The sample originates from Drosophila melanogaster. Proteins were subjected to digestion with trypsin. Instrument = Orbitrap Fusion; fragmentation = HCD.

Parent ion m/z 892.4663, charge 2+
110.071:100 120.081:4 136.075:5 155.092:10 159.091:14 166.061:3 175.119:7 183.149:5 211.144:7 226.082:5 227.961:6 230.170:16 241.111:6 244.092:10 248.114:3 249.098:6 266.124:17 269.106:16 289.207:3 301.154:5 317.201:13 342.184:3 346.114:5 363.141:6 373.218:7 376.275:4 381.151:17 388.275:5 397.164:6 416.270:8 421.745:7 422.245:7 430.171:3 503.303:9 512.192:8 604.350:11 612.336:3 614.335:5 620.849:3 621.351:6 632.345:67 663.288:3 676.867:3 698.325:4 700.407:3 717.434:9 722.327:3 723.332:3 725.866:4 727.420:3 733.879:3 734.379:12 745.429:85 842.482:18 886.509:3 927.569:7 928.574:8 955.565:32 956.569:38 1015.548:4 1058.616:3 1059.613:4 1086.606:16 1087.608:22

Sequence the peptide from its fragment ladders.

The neutral mass is 1782.918 Da for the 2+ precursor at m/z 892.4663.

b fragments, read from the N-terminus, starting with one proton (1.007):
b1 317.201: +316.194 = S with the terminal +229.16
b2 416.270: +99.069 = V
b3 503.303: +87.033 = S
b4 632.345: +129.042 = E
b5 745.429: +113.084 = L/I
b6 842.482: +97.053 = P
b7 955.565: +113.083 = L/I
b8 1086.606: +131.041 = M
From: last b ion; to: whole peptide (MH+ - H2O); difference: 679.31 = an unresolved gap

Combined: [TMT6plex]-SVSELPLM<gap 679.31>. These steps give only the mass of each gap. Read L as L or I.

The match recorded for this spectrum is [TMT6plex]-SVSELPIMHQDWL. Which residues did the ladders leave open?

HQDWL weighs 679.308, for the gap of 679.31.
Calculated mass 1782.918 Da; observed 1782.918 Da.

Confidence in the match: very high
Assignments:
- H immonium, 110.071
- W immonium, 159.091
- int(LP-CO), 183.149
- int(LP), 211.144
- intact tag, 230.170
- int(MH-CO), 241.111
- int(QD), 244.092
- int(HQ), 266.124
- int(MH), 269.106
- a1, 289.207
- b1, 317.201
- int(PIM), 342.184
- int(HQD), 381.151
- a2, 388.275
- int(MHQ), 397.164
- b2, 416.270
- int(QDW), 430.171
- b3, 503.303
- int(MHQD), 512.192
- a4, 604.350
- b9²⁺, 612.336
- b4-H2O, 614.335
- b4, 632.345
- y5, 698.325
- a5, 717.434
- int(PIMHQD), 722.327
- b5-H2O, 727.420
- b11²⁺, 733.879
- b5, 745.429
- b6, 842.482
- a7, 927.569
- a7 13C, 928.574
- b7, 955.565
- b7 13C, 956.569
- a8, 1058.616
- a8 13C, 1059.613
- b8, 1086.606
- b8 13C, 1087.608